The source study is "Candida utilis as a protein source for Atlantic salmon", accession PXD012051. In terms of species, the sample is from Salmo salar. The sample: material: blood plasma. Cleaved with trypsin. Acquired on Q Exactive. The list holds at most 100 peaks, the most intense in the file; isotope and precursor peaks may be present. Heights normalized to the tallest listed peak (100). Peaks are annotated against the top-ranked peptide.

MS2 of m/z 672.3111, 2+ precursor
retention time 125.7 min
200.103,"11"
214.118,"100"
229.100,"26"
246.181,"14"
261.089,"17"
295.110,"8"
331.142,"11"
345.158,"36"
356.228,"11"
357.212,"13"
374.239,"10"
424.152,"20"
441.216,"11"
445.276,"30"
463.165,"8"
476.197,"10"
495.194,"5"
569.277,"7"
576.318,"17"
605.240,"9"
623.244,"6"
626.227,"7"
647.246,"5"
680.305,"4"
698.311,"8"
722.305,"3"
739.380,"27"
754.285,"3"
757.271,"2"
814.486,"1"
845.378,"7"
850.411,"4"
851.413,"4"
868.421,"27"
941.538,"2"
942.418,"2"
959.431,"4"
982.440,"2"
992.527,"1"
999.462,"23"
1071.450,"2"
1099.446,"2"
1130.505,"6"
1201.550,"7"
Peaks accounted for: {"246.181": "y2 +VK", "374.239": "y3 +Q", "445.276": "y4 +A", "576.318": "y5 +M", "739.380": "y6 +Y", "868.421": "y7 +E", "999.462": "y8 +M", "1130.505": "y9 +M", "1201.550": "y10 +A", "214.118": "b2 +[+43.0058]-VA", "345.158": "b3 +M", "476.197": "b4 +M", "605.240": "b5 +E", "356.228": "y3-H2O", "357.212": "y3-NH3", "850.411": "y7-H2O", "982.440": "y8-NH3", "200.103": "internal-AQ", "261.089": "internal-ME", "295.110": "internal-YM", "331.142": "internal-MAQ", "424.152": "internal-MEY", "463.165": "internal-AMME", "851.413": "y7-H2O M+1"}
Interpretation: [+43.0058]-VAMMEYMAQVK
Confidence: 90%
Modifications: carbamylation on the N-terminus | Formula: C57H94N14O17S3 | Theoretical neutral mass: 1342.6084 Da | Precursor mass error: -0.5 ppm | Backbone bonds with an ion: 9 of 10 | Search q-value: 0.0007 | Protein: Apolipoprotein A-I (APOA1, B5XBH3) | Location: 34-44 | Stretches of unproven order: V10-K11